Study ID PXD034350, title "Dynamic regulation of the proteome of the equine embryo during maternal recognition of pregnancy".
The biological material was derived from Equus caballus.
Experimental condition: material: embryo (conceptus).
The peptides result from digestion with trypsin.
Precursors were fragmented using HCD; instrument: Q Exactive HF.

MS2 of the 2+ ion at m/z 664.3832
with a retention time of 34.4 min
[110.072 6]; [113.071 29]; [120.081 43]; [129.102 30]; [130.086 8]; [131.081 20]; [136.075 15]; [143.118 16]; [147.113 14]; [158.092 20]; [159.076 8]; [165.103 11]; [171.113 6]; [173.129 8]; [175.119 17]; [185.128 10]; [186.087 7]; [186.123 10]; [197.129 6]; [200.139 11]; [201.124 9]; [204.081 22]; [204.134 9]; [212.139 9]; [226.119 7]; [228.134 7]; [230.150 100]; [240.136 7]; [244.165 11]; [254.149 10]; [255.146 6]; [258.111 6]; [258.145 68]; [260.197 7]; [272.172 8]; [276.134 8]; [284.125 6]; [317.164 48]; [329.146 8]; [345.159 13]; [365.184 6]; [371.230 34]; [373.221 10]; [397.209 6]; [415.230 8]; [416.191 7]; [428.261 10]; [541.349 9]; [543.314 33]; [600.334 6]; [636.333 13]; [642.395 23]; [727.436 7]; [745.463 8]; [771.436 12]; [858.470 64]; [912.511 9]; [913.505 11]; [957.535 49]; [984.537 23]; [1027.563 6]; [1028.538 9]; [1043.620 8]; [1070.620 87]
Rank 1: [Carbamidomethyl]-TVLVSEGIVTPR
ID confidence: 80%
Could also be: n/a
Neutral mass: 1326.752 Da
Assignments:
230.15 a2
1070.62 y10
258.15 b2
858.47 y8
957.54 y9
371.23 b3
642.40 y6
158.09 y1-NH3
131.08 a1
175.12 y1
143.12 int GI-CO
771.44 y7
373.22 y3
201.12 int VT
173.13 int VT-CO
159.08 b1
272.17 y2
240.14 b2-H2O
255.15 y2-NH3
171.11 int GI